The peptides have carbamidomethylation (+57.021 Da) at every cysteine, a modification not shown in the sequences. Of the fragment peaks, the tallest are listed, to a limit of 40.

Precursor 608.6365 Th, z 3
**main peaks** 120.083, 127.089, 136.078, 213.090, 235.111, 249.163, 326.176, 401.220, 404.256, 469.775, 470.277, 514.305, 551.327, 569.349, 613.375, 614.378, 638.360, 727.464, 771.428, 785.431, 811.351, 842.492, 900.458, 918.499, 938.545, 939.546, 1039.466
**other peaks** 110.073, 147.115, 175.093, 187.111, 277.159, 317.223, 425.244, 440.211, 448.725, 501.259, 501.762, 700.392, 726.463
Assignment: AMLHEDNLDFSFSGLK 0.99
PTMs: none
Elemental formula: C81H122N20O26S
Theoretical neutral mass: 1822.8560 Da
Precursor error: +17.4 ppm
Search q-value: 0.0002
Species: Brochothrix thermosphacta
Residues whose order the peaks leave open: A1-N7, G14-L15
Fragment ions: 147.115 y1 +K | 317.223 y3 +GL | 404.256 y4 +S | 551.327 y5 +F | 638.360 y6 +S | 785.431 y7 +F | 900.458 y8 +D | 811.351 b7 | 1039.466 b9 +LD | 175.093 a2 | 110.073 H immonium | 120.083 F immonium

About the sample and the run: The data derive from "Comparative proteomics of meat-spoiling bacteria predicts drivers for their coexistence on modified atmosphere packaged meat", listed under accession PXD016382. For digestion, trypsin was used. Precursors were fragmented using HCD; instrument: Q Exactive HF-X.